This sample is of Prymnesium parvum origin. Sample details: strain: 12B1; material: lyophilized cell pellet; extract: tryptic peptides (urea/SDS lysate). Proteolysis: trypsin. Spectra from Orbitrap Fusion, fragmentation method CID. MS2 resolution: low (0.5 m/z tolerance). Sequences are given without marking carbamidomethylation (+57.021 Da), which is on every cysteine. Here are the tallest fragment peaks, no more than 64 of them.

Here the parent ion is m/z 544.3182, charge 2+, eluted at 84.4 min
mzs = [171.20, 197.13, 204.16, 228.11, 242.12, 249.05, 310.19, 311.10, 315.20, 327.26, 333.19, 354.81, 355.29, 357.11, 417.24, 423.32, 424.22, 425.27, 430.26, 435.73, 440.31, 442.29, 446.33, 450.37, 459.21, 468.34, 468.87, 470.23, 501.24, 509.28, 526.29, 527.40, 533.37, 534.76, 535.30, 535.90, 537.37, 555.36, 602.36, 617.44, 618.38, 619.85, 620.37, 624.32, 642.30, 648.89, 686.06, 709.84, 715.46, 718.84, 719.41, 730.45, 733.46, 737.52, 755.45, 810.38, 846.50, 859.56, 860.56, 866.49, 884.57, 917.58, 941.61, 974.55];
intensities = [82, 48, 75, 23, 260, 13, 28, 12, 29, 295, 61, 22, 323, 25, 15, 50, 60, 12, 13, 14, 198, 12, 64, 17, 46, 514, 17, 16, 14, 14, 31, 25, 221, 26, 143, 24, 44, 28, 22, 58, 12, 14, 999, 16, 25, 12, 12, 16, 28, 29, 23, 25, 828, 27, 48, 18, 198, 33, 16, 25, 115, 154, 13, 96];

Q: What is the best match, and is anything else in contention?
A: LGALLSSLEGK [99%]

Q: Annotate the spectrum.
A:
* 204.16 = y(2)
* 333.19 = y(3)
* 446.33 = y(4)
* 533.37 = y(5)
* 620.37 = y(6)
* 733.46 = y(7)
* 846.50 = y(8)
* 917.58 = y(9)
* 974.55 = y(10)
* 171.20 = b(2)
* 242.12 = b(3)
* 355.29 = b(4)
* 468.34 = b(5)
* 555.36 = b(6)
* 642.30 = b(7)
* 755.45 = b(8)
* 884.57 = b(9)
* 941.61 = b(10)
* 315.20 = y(3)-H2O
* 602.36 = y(6)-H2O
* 715.46 = y(7)-H2O
* 537.37 = b(6)-H2O
* 737.52 = b(8)-H2O
* 866.49 = b(9)-H2O
* 327.26 = a(4)
* 440.31 = a(5)
* 535.30 = parent-H2O²⁺

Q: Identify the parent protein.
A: 60S acidic ribosomal protein P2 (AB1Y20_007583, A0AB34IXY2), residues 38 to 48.

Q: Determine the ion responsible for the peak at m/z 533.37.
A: m/z 533.37 represents y(5), namely the last 5 residues (SLEGK), charge 1+.